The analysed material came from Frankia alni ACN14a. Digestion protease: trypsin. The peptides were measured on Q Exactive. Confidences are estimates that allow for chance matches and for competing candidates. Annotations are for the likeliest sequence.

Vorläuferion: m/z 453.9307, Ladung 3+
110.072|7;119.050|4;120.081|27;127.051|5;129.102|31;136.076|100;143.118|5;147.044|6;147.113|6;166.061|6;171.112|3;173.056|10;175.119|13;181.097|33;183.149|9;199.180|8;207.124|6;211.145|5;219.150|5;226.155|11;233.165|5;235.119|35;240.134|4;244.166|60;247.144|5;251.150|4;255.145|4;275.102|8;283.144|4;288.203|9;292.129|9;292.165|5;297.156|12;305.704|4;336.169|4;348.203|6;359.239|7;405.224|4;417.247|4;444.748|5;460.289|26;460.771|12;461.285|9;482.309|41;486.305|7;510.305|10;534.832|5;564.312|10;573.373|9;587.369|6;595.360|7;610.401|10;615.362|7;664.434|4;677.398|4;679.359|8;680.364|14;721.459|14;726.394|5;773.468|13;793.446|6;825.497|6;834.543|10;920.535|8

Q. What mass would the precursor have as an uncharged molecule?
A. Evaluating 3 × (m/z − 1.00728) gives 1358.770 Da.

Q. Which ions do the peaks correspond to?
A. y1+ +K (147.113); y2+ +P (244.166); y6+ (664.434); y7+ +G (721.459); y8+ +L (834.543); y9++ +H (486.305); y10++ +P (534.832); b2+ +YQ (292.129); y1-H2O+ (129.102); y2-H2O+ (226.155); b2-NH3+ (275.102); int PHL (348.203); int PHLG (405.224); int PHLGPI (615.362); immonium H (110.072); immonium Y (136.076)

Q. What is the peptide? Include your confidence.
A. YQPHLGPIPLPK - 0.99

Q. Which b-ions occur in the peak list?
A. b2.

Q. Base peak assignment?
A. The peak at m/z 136.076 is the ion immonium Y, which here means the immonium ion of tyrosine.